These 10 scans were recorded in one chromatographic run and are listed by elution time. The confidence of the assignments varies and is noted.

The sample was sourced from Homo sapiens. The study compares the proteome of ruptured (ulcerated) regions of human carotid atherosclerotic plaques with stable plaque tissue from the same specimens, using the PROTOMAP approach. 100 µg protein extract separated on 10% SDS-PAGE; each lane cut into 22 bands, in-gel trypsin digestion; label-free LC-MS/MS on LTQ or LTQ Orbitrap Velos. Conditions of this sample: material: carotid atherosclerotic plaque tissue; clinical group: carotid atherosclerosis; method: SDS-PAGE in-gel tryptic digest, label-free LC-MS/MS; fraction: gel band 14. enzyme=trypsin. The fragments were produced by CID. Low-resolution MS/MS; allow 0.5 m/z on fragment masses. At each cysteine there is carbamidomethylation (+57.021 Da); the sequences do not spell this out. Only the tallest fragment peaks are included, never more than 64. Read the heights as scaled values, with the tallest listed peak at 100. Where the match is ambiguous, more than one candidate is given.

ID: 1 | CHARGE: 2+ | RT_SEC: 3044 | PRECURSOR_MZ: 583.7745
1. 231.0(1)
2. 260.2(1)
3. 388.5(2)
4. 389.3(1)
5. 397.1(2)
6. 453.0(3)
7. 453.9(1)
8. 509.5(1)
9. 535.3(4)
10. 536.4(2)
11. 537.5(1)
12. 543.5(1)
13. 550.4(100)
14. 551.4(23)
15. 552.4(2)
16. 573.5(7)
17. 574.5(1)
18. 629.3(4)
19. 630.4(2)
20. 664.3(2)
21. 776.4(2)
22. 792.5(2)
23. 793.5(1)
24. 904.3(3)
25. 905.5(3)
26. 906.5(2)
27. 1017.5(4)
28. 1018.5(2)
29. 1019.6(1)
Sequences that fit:
1. MELQ(+0.98)EM(+15.99)QLK | 0.60
2. MELQEM(+15.99)Q(+0.98)LK | 0.15
3. MEIQEM(+15.99)Q(+0.98)LK | 0.15
Assignments for the leading candidate:
535.3 → y4
664.3 → y5
1017.5 → y8-H2O

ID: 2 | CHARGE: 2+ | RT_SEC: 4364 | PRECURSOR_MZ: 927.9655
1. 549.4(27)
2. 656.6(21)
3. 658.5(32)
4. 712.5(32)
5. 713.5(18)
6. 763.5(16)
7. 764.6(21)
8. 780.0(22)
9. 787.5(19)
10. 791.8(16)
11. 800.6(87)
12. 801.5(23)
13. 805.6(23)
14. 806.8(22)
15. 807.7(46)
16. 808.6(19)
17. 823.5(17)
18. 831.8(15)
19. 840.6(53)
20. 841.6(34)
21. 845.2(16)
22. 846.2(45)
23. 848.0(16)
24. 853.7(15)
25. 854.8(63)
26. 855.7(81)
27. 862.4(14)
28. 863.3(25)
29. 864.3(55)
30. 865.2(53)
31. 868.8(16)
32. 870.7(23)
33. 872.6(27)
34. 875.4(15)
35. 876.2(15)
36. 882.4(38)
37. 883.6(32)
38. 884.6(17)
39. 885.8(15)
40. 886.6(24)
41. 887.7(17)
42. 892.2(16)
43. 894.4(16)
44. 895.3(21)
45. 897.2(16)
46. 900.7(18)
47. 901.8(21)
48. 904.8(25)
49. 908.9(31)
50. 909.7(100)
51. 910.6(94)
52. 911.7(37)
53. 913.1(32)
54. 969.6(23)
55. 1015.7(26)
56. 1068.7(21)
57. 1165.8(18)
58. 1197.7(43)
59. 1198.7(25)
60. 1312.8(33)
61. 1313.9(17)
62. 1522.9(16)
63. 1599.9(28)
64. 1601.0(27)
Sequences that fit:
1. LK(+14.02)GTEDEVEKYSESVK | 0.60
2. LKGTE(+14.02)DEVEKYSESVK | 0.10
Too few site-determining ions to place the modification firmly.
Assignments for the leading candidate:
549.4 → y5
712.5 → y6
840.6 → y7
969.6 → y8
1068.7 → y9
1197.7 → y10
1312.8 → y11
1599.9 → y14
800.6 → y14(2+)
658.5 → b6
787.5 → b7
886.6 → b8
1015.7 → b9
1522.9 → b13
805.6 → b14(2+)
823.5 → y7-NH3
713.5 → y6+i
841.6 → y7+i
887.7 → b8+i
1198.7 → y10+i
1313.9 → y11+i
1601.0 → y14+i

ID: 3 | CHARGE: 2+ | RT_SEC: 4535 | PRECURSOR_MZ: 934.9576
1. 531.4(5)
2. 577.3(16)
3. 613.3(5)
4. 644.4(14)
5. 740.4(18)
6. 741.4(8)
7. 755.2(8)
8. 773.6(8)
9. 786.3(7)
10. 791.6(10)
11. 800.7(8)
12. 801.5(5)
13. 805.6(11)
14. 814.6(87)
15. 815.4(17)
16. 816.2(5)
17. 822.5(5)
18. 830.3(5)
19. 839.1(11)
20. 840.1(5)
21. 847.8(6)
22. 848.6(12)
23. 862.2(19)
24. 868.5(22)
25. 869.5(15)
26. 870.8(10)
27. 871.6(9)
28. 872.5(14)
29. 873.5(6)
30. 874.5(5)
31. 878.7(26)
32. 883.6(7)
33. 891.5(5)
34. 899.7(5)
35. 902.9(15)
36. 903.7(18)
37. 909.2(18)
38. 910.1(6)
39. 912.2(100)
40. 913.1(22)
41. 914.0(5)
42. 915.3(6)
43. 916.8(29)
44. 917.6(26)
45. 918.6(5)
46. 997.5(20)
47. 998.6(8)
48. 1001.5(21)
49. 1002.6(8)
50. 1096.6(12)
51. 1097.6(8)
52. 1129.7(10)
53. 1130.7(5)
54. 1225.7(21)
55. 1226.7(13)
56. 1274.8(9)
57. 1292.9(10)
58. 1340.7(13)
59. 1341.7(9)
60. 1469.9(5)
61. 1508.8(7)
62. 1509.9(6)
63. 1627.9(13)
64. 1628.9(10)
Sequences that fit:
1. LKGTEDEVEKYSES(+27.99)VK | 0.55
2. LKGTEDEVEKYS(+27.99)ESVK | 0.30
Too few site-determining ions to place the modification firmly.
Assignments for the leading candidate:
577.3 → y5
740.4 → y6
868.5 → y7
997.5 → y8
1096.6 → y9
1225.7 → y10
613.3 → y10(2+)
1340.7 → y11
1627.9 → y14
814.6 → y14(2+)
878.7 → y15(2+)
644.4 → b6
773.6 → b7
872.5 → b8
1001.5 → b9
1129.7 → b10
1508.8 → b13
862.2 → b15(2+)
805.6 → y14-H2O(2+)
1274.8 → b11-H2O
741.4 → y6+i
869.5 → y7+i
873.5 → b8+i
998.6 → y8+i
1002.6 → b9+i
1097.6 → y9+i
1130.7 → b10+i
1226.7 → y10+i
1341.7 → y11+i
1509.9 → b13+i
1628.9 → y14+i

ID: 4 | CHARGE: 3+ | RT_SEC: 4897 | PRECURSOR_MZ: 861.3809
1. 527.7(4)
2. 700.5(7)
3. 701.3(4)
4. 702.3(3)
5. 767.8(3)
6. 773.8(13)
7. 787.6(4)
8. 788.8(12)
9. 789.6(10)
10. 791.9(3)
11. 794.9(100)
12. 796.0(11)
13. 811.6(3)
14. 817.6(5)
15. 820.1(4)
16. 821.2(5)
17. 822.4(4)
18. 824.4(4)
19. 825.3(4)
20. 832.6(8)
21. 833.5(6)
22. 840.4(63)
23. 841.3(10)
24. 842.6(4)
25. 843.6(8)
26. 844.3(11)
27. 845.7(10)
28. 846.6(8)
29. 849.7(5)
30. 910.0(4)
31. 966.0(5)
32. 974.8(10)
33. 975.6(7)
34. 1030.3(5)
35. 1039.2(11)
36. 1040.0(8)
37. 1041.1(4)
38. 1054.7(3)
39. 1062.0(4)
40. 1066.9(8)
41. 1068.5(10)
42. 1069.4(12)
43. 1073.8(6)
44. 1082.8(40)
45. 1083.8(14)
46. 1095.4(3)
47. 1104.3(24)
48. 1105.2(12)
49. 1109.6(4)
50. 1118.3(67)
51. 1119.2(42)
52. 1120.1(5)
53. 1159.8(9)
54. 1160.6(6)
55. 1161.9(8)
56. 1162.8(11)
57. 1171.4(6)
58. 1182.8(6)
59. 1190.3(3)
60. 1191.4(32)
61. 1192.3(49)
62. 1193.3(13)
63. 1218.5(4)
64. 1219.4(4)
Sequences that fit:
1. SLM(+15.99)ASEEEYS(+27.99)TKEDKYEEEIK | 0.65
2. SLM(+15.99)ASEEEYST(+27.99)KEDKYEEEIK | 0.05
3. SLM(+15.99)ASEEEYSTK(+27.99)EDKYEEEIK | 0.05
Too few site-determining ions to place the modification firmly.
Assignments for the leading candidate:
845.7 → y13(2+)
910.0 → y14(2+)
974.8 → y15(2+)
1039.2 → y16(2+)
1082.8 → y17(2+)
1118.3 → y18(2+)
1191.4 → y19(2+)
794.9 → y19(3+)
832.6 → y20(3+)
1171.4 → b10
1161.9 → b19(2+)
1218.5 → b20(2+)

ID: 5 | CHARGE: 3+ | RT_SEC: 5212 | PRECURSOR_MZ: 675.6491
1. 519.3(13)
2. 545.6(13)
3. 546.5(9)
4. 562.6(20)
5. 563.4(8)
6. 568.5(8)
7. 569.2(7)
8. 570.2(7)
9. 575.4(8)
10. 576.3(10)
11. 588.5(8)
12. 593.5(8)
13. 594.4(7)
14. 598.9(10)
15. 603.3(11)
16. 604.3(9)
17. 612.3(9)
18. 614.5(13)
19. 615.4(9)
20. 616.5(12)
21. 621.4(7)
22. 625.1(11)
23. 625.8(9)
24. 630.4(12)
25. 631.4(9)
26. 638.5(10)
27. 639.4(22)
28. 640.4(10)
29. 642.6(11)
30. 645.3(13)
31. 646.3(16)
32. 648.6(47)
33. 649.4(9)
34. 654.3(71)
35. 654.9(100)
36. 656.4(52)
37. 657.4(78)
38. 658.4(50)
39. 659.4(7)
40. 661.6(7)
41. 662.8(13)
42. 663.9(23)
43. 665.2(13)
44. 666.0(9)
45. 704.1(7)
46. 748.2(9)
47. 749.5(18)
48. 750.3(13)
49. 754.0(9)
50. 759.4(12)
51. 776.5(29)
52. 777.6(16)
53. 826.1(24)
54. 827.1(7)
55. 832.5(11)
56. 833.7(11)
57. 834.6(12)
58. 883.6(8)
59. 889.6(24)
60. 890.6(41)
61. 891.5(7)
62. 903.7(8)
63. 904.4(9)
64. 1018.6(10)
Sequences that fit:
1. (+27.99)-AM(+15.99)KDEEKMELQEMQLK | 0.35
2. (+27.99)-AM(+15.99)KDEEKMEIQEMQLK | 0.35
The sequence fits with Ile and with Leu.
Assignments for the leading candidate:
519.3 → y4
648.6 → y5
776.5 → y6
889.6 → y7
1018.6 → y8
575.4 → y9(2+)
639.4 → y10(2+)
704.1 → y11(2+)
826.1 → y13(2+)
754.0 → b12(2+)
883.6 → b14(2+)
630.4 → y5-H2O or y10-H2O(2+)
649.4 → y5+i
777.6 → y6+i

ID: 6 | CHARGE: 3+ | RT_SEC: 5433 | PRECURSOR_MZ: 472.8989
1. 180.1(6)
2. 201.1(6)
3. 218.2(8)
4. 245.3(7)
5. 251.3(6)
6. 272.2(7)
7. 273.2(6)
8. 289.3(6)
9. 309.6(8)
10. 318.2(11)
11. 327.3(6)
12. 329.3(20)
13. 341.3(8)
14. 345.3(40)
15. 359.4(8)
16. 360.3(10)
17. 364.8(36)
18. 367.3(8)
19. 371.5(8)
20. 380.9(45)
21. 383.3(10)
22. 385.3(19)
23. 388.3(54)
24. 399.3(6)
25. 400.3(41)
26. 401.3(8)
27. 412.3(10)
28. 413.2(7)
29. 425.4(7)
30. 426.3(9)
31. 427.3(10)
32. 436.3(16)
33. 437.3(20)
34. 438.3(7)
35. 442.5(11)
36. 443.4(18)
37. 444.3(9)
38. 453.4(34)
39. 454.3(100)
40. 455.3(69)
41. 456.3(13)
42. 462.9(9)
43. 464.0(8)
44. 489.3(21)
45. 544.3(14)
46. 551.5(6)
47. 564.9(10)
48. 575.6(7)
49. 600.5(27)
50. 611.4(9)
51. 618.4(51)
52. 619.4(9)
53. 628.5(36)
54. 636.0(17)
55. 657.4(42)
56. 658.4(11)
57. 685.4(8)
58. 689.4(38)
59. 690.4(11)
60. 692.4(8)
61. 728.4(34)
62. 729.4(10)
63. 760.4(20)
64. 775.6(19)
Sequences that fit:
1. AEDS(+27.99)LLAAEEAAAK | 0.70
2. (+27.99)-AEDSLLAAEEAAAK | 0.15
Too few site-determining ions to place the modification firmly.
Assignments for the leading candidate:
218.2 → y2
289.3 → y3
360.3 → y4
489.3 → y5
245.3 → y5(2+)
618.4 → y6
689.4 → y7
345.3 → y7(2+)
760.4 → y8
380.9 → y8(2+)
437.3 → y9(2+)
551.5 → y11(2+)
544.3 → b5
657.4 → b6
728.4 → b7
364.8 → b7(2+)
400.3 → b8(2+)
564.9 → b11(2+)
636.0 → b13(2+)
272.2 → y3-NH3
619.4 → y6+i
658.4 → b6+i
690.4 → y7+i
729.4 → b7+i

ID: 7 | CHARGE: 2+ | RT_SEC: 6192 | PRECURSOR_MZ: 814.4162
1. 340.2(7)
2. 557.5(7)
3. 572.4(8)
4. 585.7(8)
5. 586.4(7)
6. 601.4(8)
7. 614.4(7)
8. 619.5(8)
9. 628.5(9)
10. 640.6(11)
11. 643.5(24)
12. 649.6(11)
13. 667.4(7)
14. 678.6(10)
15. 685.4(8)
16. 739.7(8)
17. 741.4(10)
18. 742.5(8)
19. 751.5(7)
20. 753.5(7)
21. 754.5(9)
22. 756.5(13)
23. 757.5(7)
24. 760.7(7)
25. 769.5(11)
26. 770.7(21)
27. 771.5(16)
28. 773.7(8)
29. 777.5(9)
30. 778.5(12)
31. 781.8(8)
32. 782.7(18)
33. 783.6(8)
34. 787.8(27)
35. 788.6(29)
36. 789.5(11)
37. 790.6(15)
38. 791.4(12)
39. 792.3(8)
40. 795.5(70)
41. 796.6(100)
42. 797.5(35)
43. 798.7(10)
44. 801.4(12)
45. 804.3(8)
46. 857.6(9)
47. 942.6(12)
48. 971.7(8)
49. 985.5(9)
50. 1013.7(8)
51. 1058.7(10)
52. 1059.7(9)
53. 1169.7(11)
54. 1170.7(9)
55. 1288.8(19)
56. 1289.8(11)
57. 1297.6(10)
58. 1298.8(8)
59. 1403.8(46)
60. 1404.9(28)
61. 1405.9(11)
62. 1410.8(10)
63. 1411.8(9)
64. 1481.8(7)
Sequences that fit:
1. SHDTT(+27.99)SNTLAQLLAK | 0.45
2. SHDTTS(+27.99)NTLAQLLAK | 0.25
3. SHDT(+27.99)TSNTLAQLLAK | 0.20
Too few site-determining ions to place the modification firmly.
Assignments for the leading candidate:
572.4 → y5
643.5 → y6
756.5 → y7
857.6 → y8
971.7 → y9
1058.7 → y10
1288.8 → y12
1403.8 → y13
340.2 → b3
985.5 → b9
1297.6 → b12
649.6 → b12(2+)
1410.8 → b13
1481.8 → b14
741.4 → b14(2+)
1169.7 → y11-H2O
753.5 → b7-H2O
757.5 → y7+i
1289.8 → y12+i
1298.8 → b12+i
1404.9 → y13+i
1411.8 → b13+i

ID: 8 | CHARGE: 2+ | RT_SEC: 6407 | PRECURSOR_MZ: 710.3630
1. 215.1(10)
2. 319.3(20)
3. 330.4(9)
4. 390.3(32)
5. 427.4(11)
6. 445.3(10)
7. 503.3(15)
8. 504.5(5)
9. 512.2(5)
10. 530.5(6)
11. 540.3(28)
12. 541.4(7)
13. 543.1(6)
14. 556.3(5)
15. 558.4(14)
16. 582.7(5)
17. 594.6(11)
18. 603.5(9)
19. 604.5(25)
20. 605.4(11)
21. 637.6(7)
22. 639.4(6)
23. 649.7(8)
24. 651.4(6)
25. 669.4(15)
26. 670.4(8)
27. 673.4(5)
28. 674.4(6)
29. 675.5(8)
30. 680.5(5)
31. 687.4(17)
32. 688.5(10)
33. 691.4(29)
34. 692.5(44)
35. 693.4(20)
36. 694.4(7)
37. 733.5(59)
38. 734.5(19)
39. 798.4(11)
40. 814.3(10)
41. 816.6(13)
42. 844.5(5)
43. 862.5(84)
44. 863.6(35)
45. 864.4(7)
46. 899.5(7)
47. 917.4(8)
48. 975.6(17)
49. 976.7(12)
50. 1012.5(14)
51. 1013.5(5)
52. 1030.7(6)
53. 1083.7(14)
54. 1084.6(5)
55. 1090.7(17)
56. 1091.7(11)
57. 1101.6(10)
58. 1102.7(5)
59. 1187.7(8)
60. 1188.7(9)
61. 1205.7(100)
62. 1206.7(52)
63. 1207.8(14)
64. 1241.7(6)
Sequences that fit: no reliable match

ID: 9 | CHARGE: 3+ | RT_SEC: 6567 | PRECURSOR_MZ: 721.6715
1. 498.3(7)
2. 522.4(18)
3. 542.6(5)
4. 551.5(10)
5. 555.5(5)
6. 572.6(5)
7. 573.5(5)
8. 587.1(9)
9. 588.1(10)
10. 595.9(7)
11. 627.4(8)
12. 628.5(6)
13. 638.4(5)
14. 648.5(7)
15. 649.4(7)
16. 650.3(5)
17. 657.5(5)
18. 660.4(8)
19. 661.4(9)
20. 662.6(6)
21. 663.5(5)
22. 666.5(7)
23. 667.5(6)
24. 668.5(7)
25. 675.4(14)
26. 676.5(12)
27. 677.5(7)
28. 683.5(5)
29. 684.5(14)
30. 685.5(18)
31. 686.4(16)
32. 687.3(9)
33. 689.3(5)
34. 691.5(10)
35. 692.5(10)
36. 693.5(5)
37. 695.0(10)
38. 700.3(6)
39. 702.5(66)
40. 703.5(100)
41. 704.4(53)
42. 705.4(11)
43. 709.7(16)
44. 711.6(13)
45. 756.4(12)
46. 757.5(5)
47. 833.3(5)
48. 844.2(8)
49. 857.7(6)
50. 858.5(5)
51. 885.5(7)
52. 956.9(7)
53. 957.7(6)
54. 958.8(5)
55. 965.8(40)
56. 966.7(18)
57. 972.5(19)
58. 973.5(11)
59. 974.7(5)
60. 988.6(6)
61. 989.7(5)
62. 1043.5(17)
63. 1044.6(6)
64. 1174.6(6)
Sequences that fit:
1. TMDQALKSLMASEEEYSTK via the M+1 peak | 0.99
Elemental formula: C90H148N22O35S2
Assignments:
498.3 → y4
627.4 → y5
756.4 → y6
885.5 → y7
972.5 → y8
1043.5 → y9
522.4 → y9(2+)
1174.6 → y10
588.1 → y10(2+)
965.8 → y17(2+)
660.4 → b6
988.6 → b9
595.9 → b11(2+)
703.5 → b13(2+)
551.5 → b10-H2O(2+)
587.1 → b11-H2O(2+)
695.0 → b13-H2O(2+)
757.5 → y6+i
973.5 → y8+i
1044.6 → y9+i

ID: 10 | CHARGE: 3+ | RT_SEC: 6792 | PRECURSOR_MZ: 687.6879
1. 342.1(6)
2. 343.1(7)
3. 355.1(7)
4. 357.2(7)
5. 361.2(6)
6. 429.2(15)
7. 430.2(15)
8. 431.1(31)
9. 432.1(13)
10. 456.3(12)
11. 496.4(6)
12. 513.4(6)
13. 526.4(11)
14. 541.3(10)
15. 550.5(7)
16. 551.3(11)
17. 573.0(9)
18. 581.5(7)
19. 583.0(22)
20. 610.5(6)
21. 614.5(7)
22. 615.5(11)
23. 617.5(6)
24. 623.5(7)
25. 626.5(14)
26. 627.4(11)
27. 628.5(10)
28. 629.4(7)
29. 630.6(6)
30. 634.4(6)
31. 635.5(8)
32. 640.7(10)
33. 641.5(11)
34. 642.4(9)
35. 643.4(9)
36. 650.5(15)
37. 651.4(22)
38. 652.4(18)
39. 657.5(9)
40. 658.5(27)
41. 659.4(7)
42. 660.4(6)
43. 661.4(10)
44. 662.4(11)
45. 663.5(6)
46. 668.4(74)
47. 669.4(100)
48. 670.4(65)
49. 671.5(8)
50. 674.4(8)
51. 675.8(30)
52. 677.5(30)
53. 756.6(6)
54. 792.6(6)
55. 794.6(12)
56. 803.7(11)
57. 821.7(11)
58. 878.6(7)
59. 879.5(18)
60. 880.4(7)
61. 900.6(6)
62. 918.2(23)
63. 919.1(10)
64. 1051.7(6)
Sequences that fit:
1. LTLQPVDNSTISLQMGTN(+0.98)K | 0.70
2. LTLQPVDNSTISLQ(+0.98)MGTNK | 0.10
Too few site-determining ions to place the modification firmly.
Assignments for the leading candidate:
551.3 → y5
792.6 → y7
879.5 → y8
803.7 → y15(2+)
456.3 → b4
821.7 → b15(2+)
900.6 → b17(2+)
661.4 → y6-H2O
662.4 → y6-NH3
634.4 → b6-H2O
1051.7 → b10-H2O
526.4 → b10-H2O(2+)
626.5 → b12-H2O(2+)
663.5 → y6-NH3+i
880.4 → y8+i